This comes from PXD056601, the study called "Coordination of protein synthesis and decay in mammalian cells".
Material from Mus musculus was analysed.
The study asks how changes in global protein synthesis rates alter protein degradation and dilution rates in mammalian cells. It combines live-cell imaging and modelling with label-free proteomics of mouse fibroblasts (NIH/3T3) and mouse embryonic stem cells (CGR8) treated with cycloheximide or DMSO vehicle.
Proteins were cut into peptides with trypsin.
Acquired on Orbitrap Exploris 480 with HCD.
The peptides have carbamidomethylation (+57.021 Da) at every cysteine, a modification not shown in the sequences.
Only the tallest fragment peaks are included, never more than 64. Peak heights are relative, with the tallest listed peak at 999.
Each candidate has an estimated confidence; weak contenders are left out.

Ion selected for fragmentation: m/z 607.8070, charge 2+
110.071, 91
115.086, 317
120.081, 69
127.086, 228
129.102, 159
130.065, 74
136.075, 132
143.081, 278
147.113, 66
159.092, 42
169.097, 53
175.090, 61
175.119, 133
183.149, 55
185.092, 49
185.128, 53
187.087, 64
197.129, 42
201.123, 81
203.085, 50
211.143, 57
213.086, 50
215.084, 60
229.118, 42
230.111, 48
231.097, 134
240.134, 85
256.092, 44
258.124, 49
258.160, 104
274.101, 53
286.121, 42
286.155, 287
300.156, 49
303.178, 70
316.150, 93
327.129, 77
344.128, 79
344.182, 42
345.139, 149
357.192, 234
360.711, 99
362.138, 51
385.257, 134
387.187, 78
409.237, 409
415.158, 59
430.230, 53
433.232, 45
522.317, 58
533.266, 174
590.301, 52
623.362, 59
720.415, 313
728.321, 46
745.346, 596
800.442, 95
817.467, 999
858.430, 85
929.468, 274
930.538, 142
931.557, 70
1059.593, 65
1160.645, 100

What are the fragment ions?
175.119 [y1 +R], 303.178 [y2 +Q], 533.266 [y4 +TE], 745.346 [y6 +PD], 858.430 [y7 +I], 929.468 [y8 +A], 286.155 [b2 +VW], 357.192 [b3 +A], 728.321 [y6-NH3], 258.160 [a2], 159.092 [immonium W]

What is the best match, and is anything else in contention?
VWAIPDTEQR
Probability: 90%
Probably mixed in: AASDIAMTELPPTHPIR (3+), giving 143.081 [b2], 230.111 [b3], 345.139 [b4], 385.257 [y3], 522.317 [y4], 623.362 [y5], 720.415 [y6], 817.467 [y7], 1059.593 [y9], 1160.645 [y10]